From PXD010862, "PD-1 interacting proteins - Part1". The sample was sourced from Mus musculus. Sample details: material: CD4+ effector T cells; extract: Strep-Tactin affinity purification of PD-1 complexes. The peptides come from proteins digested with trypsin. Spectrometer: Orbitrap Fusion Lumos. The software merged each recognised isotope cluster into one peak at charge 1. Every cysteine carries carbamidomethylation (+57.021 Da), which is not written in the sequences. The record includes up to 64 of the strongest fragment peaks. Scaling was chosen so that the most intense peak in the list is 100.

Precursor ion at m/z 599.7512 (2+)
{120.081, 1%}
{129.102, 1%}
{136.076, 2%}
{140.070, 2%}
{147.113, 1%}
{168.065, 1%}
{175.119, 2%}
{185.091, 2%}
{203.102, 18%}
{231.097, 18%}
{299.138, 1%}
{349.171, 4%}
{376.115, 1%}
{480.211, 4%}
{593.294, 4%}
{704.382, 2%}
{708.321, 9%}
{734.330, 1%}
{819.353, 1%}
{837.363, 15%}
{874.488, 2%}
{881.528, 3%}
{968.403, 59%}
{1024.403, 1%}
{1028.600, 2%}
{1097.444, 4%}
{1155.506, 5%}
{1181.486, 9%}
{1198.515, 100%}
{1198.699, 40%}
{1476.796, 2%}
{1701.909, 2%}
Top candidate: TEMEDLMSS[+27.9949]K (45%); TEMEDLMS[+27.9949]SK (45%)
Too few site-determining ions to place the modification firmly.
Protein match: Myosin-9 (Myh9, Q8VDD5); Protein's organism: Mus musculus; Precursor neutral mass: 1197.488 Da
What each peak is under the best match:
129.102	y1-H2O
147.113	y1
203.102	a2
231.097	b2
349.171	y3
376.115	internal MED
480.211	y4
593.294	y5
708.321	y6
819.353	y7-H2O
837.363	y7
968.403	y8
1097.444	y9